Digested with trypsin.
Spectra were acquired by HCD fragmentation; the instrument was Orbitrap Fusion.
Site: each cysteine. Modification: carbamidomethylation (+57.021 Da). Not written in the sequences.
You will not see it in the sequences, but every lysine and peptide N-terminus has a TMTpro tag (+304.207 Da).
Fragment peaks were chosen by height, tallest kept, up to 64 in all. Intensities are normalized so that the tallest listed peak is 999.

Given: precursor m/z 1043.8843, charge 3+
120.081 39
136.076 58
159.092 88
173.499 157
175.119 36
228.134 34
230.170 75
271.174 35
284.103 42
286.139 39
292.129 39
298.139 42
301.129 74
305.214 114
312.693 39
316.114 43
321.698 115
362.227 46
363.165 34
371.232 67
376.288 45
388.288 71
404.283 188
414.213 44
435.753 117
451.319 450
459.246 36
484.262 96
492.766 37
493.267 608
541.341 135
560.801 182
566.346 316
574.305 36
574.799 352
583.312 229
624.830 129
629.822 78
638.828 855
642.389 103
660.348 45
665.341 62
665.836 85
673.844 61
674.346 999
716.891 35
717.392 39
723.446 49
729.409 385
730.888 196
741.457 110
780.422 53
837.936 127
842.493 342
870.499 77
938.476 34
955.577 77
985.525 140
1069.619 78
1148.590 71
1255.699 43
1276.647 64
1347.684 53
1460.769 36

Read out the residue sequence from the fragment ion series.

The 3+ precursor at m/z 1043.8843 corresponds to a neutral mass of 3128.631 Da.

Reading from the C-terminal end, the y series starts at water plus a proton (19.018):
y1 451.319: +432.301 = K(+304.21)
y2 566.346: +115.027 = D
y3 729.409: +163.063 = Y
y4 842.493: +113.084 = L/I
y5 955.577: +113.084 = L/I
y6 1069.619: +114.042 = N
y7 1255.699: +186.080 = W
Delta (MH+ - last y): 1873.94 = a gap (residues unknown)

Starting from a proton (1.007), the b series reads from the N-terminus:
b1 404.283: +403.276 = V with the terminal +304.21
b2 541.341: +137.058 = H
b3 642.389: +101.048 = T
b4 741.457: +99.068 = V
b5 870.499: +129.042 = E
b6 985.525: +115.026 = D
b7 1148.590: +163.065 = Y
b8 1276.647: +128.057 = Q
b9 1347.684: +71.037 = A
b10 1460.769: +113.085 = L/I

Between the cleavages of b 1460.769 and y 1255.699, by the precursor mass: 414.18 = a gap (residues unknown)

The steps fix VHTVEDYQAL[gap 414.18]WNLLYDK, where a mass stands for residues that they leave open. I and L are not distinguished.

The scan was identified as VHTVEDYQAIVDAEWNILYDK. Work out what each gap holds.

414.18: VDAE, 414.175 by calculation
Its calculated mass is 3128.632 Da, and the precursor gives 3128.631.

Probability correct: 0.99
Peak assignments: 136.076 imm(Y); 159.092 imm(W); 228.134 internal NI; 271.174 b2^2; 286.139 internal VDA; 292.129 internal YQ; 301.129 internal WN; 305.214 tag ion; 312.693 b3-H2O^2; 316.114 internal DAE; 321.698 b3^2; 362.227 b4-H2O^2; 363.165 internal YQA; 371.232 b4^2; 376.288 a1; 404.283 b1; 414.213 internal WNI; 435.753 b5^2; 451.319 y1; 484.262 b6-H2O^2; 493.267 b6^2; 541.341 b2; 566.346 y2; 574.799 b7^2; 629.822 b8-H2O^2; 638.828 b8^2; 642.389 b3; 665.341 b9-H2O^2; 665.836 b9-NH3^2; 674.346 b9^2; 723.446 b4-H2O; 729.409 y3; 730.888 b10^2; 741.457 b4; 780.422 b11^2; 837.936 b12^2; 842.493 y4; 870.499 b5; 955.577 y5; 985.525 b6; 1069.619 y6; 1148.590 b7; 1255.699 y7; 1276.647 b8; 1347.684 b9; 1460.769 b10